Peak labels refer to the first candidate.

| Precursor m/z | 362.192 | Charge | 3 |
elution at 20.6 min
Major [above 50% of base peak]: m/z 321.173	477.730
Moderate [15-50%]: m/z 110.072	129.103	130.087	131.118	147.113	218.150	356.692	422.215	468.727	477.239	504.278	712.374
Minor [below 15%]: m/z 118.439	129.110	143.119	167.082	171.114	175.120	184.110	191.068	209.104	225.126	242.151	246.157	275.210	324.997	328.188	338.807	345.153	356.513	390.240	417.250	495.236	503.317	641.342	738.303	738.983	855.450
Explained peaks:
- y_1 +K, 147.113
- y_2 +A, 218.150
- y_4 +AQ, 417.250
- y_5 +S, 504.278
- y_6 +H, 641.342
- y_6(2+), 321.173
- y_7 +A, 712.374
- y_7(2+), 356.692
- y_8(2+) +M, 422.215
- b_2 +LQ, 242.151
- y_1-H2O, 129.103
- y_1-NH3, 130.087
- y_9-H2O(2+), 477.239
- y_9-NH3(2+), 477.730
- b_2-NH3, 225.126
- parent-NH3(3+), 356.513
- AH internal, 209.104
- imm H, 110.072
Best candidate: LQMAHSAQAK
Confidence: 0.99
Alternatives: none
PTMs: none; Intensity explained: 75%; Source protein: COMM domain-containing protein 10 (COMMD10, Q9Y6G5); Location: 143-152; Organism: Homo sapiens; Residues the ladder does not order: L1-Q2, A7-Q8

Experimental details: The sample material stems from Homo sapiens. Ion dissociation was performed by HCD.